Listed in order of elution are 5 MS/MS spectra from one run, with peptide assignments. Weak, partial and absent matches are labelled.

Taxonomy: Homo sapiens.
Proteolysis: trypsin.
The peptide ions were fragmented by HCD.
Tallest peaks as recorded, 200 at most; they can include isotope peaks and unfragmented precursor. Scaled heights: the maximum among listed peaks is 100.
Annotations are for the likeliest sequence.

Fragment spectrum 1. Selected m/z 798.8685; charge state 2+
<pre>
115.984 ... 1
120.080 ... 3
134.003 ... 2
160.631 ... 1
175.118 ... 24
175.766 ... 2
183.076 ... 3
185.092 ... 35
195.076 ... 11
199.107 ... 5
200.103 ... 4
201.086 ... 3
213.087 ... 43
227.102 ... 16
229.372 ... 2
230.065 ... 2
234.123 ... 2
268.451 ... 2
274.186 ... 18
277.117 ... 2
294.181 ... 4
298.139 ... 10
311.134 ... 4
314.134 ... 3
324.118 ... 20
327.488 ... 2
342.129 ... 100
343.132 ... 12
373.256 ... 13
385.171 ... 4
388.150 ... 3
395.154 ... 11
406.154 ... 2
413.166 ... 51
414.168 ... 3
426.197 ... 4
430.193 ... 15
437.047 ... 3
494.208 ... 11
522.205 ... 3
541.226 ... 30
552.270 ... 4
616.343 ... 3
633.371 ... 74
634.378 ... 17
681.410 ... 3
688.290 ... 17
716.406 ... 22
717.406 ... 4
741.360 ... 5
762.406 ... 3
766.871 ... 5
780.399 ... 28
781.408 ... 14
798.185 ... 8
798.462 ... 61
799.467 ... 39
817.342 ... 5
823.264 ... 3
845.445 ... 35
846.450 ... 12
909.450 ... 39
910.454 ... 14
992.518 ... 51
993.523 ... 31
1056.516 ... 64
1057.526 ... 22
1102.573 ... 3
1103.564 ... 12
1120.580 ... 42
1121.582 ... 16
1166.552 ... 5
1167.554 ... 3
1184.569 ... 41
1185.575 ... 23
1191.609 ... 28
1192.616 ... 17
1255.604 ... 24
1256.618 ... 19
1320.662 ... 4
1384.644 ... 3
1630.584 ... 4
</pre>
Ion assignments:
175.118: y1
274.186: y2
373.256: y3
633.371: y5
780.399: y6
909.450: y7
1056.516: y8
1184.569: y9
1255.604: y10
1384.644: y11
741.360: y12++
213.087: b2
342.129: b3
413.166: b4
541.226: b5
688.290: b6
817.342: b7
616.343: y5-NH3
716.406: y6-CH4SO
845.445: y7-CH4SO
992.518: y8-CH4SO
1120.580: y9-CH4SO
1166.552: y9-H2O
1191.609: y10-CH4SO
1320.662: y11-CH4SO
195.076: b2-H2O
324.118: b3-H2O
395.154: b4-H2O
185.092: a2
314.134: a3
385.171: a4
766.871: parent-CH4SO++
183.076: int. EA-H2O
199.107: int. PE-CO
200.103: int. AQ
201.086: int. EA
227.102: int. PE
277.117: int. FE
298.139: int. PEA
426.197: int. PEAQ
120.080: imm. F
343.132: b3 isotope
414.168: b4 isotope
634.378: y5 isotope
717.406: y6-CH4SO isotope
781.408: y6 isotope
846.450: y7-CH4SO isotope
910.454: y7 isotope
993.523: y8-CH4SO isotope
1057.526: y8 isotope
1121.582: y9-CH4SO isotope
1167.554: y9-H2O isotope
1185.575: y9 isotope
1192.616: y10-CH4SO isotope
1256.618: y10 isotope
Possible peptides:
1. DPEAQFEM[Oxidation]PYVVR [0.99]
Measured neutral mass: 1595.722 Da | Residues whose order the peaks leave open: P9-Y10

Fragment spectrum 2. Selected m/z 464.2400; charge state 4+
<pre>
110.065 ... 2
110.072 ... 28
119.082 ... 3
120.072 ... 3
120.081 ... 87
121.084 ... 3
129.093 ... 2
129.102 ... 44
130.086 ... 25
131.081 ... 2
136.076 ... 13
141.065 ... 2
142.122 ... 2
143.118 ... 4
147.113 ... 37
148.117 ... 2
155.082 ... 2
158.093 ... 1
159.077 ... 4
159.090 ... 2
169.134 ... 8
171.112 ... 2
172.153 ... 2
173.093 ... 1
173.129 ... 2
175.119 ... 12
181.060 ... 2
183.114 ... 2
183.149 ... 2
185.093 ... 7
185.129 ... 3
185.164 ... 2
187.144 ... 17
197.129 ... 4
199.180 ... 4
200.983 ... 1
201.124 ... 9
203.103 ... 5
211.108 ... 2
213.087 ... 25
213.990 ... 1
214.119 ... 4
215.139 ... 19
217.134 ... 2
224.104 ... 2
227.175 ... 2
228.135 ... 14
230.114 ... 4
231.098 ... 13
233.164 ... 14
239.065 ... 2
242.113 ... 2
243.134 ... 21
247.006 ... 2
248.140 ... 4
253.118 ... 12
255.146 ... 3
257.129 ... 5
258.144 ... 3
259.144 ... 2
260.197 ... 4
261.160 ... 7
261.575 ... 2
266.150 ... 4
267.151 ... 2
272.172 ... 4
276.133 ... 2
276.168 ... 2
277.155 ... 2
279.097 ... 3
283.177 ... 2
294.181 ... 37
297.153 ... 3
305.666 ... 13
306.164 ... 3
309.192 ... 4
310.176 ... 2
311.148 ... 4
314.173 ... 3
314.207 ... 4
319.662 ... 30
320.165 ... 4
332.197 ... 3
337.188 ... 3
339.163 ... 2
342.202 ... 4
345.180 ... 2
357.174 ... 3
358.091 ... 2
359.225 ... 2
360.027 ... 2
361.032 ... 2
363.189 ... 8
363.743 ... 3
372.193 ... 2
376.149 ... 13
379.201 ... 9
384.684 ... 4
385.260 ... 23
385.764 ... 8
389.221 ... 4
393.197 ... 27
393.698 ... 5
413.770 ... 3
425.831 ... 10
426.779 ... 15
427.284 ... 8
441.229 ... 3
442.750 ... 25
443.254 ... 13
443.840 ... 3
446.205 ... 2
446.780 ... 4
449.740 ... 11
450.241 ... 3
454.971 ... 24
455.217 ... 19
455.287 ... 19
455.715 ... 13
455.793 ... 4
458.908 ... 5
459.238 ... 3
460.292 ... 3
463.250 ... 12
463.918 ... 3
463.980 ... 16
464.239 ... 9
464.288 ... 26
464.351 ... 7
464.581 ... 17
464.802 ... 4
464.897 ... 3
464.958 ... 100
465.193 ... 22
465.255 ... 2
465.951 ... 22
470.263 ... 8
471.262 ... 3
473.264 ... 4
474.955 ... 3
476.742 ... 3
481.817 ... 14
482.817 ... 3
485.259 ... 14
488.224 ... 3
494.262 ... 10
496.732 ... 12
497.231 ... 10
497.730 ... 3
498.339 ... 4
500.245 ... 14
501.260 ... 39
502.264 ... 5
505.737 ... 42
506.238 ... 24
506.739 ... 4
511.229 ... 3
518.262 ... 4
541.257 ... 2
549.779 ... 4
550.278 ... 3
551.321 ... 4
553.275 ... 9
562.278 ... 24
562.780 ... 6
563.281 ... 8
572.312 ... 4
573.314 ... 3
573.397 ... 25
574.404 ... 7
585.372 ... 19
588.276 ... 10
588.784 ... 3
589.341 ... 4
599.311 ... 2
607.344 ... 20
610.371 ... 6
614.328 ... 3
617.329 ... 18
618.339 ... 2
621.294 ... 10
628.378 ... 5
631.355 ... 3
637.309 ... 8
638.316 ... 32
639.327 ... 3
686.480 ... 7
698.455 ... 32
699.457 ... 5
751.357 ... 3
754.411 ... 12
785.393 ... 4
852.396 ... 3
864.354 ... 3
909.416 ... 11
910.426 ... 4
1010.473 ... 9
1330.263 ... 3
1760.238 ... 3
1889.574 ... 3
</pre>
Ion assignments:
147.113: y1
363.189: y3
500.245: y4
637.309: y5
751.357: y6
852.396: y7
909.416: y8
455.217: y8++
1010.473: y9
505.737: y9++
562.278: y10++
243.134: b2
342.202: b3
470.263: b4
617.329: b5
129.102: y1-H2O
130.086: y1-NH3
258.144: y2-H2O
345.180: y3-H2O
173.093: y3-H2O++
242.113: y4-NH3++
446.205: y8-H2O++
496.732: y9-H2O++
553.275: y10-H2O++
599.311: b5-H2O
215.139: a2
314.207: a3
357.174: int. EVQ
389.221: int. QFI
110.072: imm. H
120.081: imm. F
121.084: imm. F isotope
148.117: y1 isotope
455.715: y8++ isotope
497.231: y9-H2O++ isotope
497.730: y9-H2O++ 2nd isotope
506.238: y9++ isotope
506.739: y9++ 2nd isotope
562.780: y10++ isotope
563.281: y10++ 2nd isotope
638.316: y5 isotope
910.426: y8 isotope
Possible peptides:
1. LEVQFIITGTNHHSEK as its M+1 isotope [0.70]
2. LEVQ[Deamidated]FIITGTNHHSEK [0.20]
The extra dalton could be deamidation or an isotope peak.
Measured neutral mass: 1852.931 Da (M+1 peak)

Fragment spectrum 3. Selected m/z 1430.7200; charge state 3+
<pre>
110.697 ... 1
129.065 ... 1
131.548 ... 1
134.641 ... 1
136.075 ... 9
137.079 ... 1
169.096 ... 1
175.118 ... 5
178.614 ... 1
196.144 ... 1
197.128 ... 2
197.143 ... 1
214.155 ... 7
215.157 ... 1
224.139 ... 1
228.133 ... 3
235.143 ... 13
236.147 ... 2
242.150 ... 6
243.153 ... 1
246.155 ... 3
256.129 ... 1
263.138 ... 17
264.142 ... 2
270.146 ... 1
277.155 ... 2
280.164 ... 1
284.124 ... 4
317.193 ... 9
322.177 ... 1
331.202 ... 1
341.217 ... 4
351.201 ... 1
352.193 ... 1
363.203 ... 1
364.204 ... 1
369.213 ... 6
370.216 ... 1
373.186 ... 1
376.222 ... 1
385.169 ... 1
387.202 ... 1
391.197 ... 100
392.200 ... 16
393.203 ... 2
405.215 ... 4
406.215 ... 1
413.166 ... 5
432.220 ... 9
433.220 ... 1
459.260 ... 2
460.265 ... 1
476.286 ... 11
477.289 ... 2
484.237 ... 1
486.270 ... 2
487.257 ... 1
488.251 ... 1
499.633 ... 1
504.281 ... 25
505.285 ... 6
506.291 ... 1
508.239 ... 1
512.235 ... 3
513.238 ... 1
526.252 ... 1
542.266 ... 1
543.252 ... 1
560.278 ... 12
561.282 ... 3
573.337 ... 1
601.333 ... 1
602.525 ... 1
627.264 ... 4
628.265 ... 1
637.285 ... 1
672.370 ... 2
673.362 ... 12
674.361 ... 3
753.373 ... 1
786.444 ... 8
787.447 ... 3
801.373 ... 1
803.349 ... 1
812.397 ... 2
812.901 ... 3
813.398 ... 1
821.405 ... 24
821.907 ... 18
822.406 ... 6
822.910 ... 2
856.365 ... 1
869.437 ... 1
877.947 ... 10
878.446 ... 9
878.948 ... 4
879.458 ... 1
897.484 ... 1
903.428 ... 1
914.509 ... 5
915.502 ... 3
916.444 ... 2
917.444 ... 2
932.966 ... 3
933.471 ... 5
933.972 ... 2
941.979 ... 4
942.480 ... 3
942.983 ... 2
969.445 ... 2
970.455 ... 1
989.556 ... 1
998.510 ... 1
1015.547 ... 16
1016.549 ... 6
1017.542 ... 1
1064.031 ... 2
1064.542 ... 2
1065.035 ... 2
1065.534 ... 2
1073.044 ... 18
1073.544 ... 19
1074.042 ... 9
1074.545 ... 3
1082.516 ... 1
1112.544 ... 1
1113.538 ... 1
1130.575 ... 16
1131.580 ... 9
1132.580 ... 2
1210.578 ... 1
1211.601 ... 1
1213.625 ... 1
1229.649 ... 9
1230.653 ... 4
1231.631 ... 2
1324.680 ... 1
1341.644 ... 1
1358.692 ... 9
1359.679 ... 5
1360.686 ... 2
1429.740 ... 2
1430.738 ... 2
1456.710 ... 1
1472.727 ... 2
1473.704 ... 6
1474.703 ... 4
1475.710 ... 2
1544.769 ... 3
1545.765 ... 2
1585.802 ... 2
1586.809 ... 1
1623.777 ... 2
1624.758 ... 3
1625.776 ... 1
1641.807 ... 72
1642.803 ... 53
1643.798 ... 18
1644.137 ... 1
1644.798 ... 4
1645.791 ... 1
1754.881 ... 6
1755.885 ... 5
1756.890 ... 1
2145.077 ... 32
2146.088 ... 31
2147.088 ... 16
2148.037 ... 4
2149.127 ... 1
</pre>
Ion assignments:
175.118: y1
246.155: y2
317.193: y3
432.220: y4
560.278: y5
673.362: y6
786.444: y7
914.509: y8
1015.547: y9
1130.575: y10
1229.649: y11
1358.692: y12
1473.704: y13
1641.807: y15
821.405: y15++
1754.881: y16
877.947: y16++
941.979: y17++
2145.077: y19
1073.044: y19++
542.266: y5-H2O
543.252: y5-NH3
897.484: y8-NH3
812.397: y15-H2O++
812.901: y15-NH3++
869.437: y16-NH3++
932.966: y17-H2O++
933.471: y17-NH3++
1064.031: y19-H2O++
1430.738: parent+++
169.096: int. PA
214.155: int. QL-CO
228.133: int. VQ
235.143: int. YV-CO
242.150: int. QL
263.138: int. YV
284.124: int. PAD
341.217: int. VQL
391.197: int. YVQ
413.166: int. PADE
504.281: int. YVQL
512.235: int. PADEV
627.264: int. PADEVD
136.075: imm. Y
137.079: imm. Y isotope
215.157: int. QL-CO isotope
236.147: int. YV-CO isotope
243.153: int. QL isotope
264.142: int. YV isotope
392.200: int. YVQ isotope
393.203: int. YVQ 2nd isotope
433.220: y4 isotope
505.285: int. YVQL isotope
506.291: int. YVQL 2nd isotope
513.238: int. PADEV isotope
561.282: y5 isotope
628.265: int. PADEVD isotope
674.361: y6 isotope
787.447: y7 isotope
813.398: y15-NH3++ isotope
821.907: y15++ isotope
822.406: y15++ 2nd isotope
822.910: y15++ 3rd isotope
878.446: y16++ isotope
878.948: y16++ 2nd isotope
933.972: y17-NH3++ isotope
942.480: y17++ isotope
942.983: y17++ 2nd isotope
1016.549: y9 isotope
1064.542: y19-H2O++ isotope
1065.035: y19-H2O++ 2nd isotope
1065.534: y19-H2O++ 3rd isotope
1073.544: y19++ isotope
1074.042: y19++ 2nd isotope
1074.545: y19++ 3rd isotope
1131.580: y10 isotope
1132.580: y10 2nd isotope
1230.653: y11 isotope
1474.703: y13 isotope
1475.710: y13 2nd isotope
1642.803: y15 isotope
1643.798: y15 2nd isotope
1644.798: y15 3rd isotope
1755.885: y16 isotope
1756.890: y16 2nd isotope
2146.088: y19 isotope
2147.088: y19 2nd isotope
Possible peptides:
1. YPHMLSVKN[Deamidated]C[Carbamidomethyl]FIRGSVVRYVQLPADEVDTQLLQDAAR [0.55]
2. YPHMLSVKNC[Carbamidomethyl]FIRGSVVRYVQLPADEVDTQLLQDAAR as its M+1 isotope [0.25]
3. YPHMLSVKNC[Carbamidomethyl]FIRGSVVRYVQ[Deamidated]LPADEVDTQLLQDAAR [0.05]
Measured neutral mass: 4289.138 Da

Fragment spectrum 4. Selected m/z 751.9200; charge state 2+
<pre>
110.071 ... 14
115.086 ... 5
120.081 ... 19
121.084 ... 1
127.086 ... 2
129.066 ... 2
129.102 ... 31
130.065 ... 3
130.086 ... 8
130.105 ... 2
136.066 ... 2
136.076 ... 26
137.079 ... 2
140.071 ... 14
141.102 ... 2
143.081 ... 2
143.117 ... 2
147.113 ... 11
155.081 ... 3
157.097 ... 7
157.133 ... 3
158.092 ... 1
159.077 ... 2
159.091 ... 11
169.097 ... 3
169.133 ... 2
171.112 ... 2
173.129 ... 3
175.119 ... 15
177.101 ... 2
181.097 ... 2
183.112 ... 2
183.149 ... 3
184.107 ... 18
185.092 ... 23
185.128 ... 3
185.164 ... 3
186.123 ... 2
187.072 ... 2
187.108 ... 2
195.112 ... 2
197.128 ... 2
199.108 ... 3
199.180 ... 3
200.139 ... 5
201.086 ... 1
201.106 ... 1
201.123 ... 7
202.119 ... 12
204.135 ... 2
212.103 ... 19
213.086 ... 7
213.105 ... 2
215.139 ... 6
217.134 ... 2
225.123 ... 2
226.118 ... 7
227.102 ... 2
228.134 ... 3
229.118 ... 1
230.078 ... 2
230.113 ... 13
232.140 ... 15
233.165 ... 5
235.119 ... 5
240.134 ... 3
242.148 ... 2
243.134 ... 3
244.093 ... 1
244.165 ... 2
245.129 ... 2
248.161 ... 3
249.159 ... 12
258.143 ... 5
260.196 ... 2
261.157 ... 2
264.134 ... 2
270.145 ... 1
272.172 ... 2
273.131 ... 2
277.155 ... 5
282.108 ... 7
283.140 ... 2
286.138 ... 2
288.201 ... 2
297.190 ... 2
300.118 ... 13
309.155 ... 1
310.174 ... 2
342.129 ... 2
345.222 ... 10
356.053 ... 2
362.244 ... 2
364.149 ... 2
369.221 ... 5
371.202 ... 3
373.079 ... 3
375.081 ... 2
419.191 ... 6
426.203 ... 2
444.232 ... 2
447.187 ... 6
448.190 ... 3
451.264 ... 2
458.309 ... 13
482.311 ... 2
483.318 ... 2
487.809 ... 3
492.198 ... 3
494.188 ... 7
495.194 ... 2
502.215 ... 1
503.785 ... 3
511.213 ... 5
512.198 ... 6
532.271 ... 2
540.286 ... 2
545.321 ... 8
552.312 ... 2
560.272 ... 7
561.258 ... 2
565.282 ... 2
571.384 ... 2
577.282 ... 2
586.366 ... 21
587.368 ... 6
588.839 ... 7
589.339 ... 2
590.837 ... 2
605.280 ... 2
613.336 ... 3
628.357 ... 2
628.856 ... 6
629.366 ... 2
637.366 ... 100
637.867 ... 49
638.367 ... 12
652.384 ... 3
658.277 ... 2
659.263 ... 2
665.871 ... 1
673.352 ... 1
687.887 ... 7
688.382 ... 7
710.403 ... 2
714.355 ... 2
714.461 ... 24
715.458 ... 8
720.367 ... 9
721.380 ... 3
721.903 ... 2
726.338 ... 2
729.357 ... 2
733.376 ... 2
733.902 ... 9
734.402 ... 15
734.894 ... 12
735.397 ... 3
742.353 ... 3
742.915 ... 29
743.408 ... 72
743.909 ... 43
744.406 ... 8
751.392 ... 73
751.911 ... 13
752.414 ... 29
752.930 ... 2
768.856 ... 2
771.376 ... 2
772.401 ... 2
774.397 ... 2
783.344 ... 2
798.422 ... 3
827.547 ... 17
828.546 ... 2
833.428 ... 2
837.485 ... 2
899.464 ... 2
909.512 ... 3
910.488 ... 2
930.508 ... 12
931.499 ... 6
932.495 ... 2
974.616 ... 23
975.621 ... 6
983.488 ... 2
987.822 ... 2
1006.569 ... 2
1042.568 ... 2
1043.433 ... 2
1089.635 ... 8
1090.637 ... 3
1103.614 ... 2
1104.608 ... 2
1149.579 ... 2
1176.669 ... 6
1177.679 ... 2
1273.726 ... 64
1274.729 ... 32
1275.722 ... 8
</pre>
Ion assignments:
175.119: y1
232.140: y2
345.222: y3
458.309: y4
586.366: y5
714.461: y6
827.547: y7
974.616: y8
487.809: y8++
1089.635: y9
545.321: y9++
1176.669: y10
588.839: y10++
1273.726: y11
637.366: y11++
687.887: y12++
230.113: b2
158.092: y1-NH3
628.357: y11-H2O++
628.856: y11-NH3++
212.103: b2-H2O
213.086: b2-NH3
309.155: b3-H2O
511.213: b5-H2O
512.198: b5-NH3
658.277: b6-H2O
659.263: b6-NH3
899.464: b8-H2O
202.119: a2
742.915: parent-H2O++
743.408: parent-NH3++
143.117: int. IG-CO
157.097: int. PS-CO
171.112: int. IG
181.097: int. TP-H2O
185.092: int. PS
199.108: int. TP
233.165: int. FL-CO
242.148: int. QI
261.157: int. FL
282.108: int. PSD-H2O
286.138: int. TPS
300.118: int. PSD
447.187: int. PSDF
560.272: int. PSDFL
120.081: imm. F
121.084: imm. F isotope
213.105: b2-H2O isotope
448.190: int. PSDF isotope
587.368: y5 isotope
589.339: y10++ isotope
637.867: y11++ isotope
638.367: y11++ 2nd isotope
715.458: y6 isotope
743.909: parent-NH3++ isotope
744.406: parent-NH3++ 2nd isotope
828.546: y7 isotope
975.621: y8 isotope
1090.637: y9 isotope
1177.679: y10 isotope
1274.729: y11 isotope
1275.722: y11 2nd isotope
Possible peptides:
1. QTPSDFLKQIIGR [0.99]
Measured neutral mass: 1501.825 Da | Residues whose order the peaks leave open: none

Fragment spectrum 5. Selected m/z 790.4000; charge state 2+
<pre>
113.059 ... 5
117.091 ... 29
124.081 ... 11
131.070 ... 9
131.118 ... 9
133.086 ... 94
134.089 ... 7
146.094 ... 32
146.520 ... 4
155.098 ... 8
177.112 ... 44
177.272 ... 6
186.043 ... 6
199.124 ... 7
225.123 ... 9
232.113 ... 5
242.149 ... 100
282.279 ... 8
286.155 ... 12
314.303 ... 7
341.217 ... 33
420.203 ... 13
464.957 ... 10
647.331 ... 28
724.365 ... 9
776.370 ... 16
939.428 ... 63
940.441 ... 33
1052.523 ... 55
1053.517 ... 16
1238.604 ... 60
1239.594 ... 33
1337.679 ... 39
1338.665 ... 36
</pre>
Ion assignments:
420.203: y3
647.331: y5
776.370: y6
939.428: y7
1052.523: y8
1238.604: y9
1337.679: y10
242.149: b2
341.217: b3
724.365: y11-H2O++
225.123: b2-NH3
286.155: int. VW
Possible peptides:
1. IQVWLYEQVNMR as its M+1 isotope [0.90]
Measured neutral mass: 1578.785 Da (M+1 peak) | Residues whose order the peaks leave open: I1-Q2, Q8-V9, N10-R12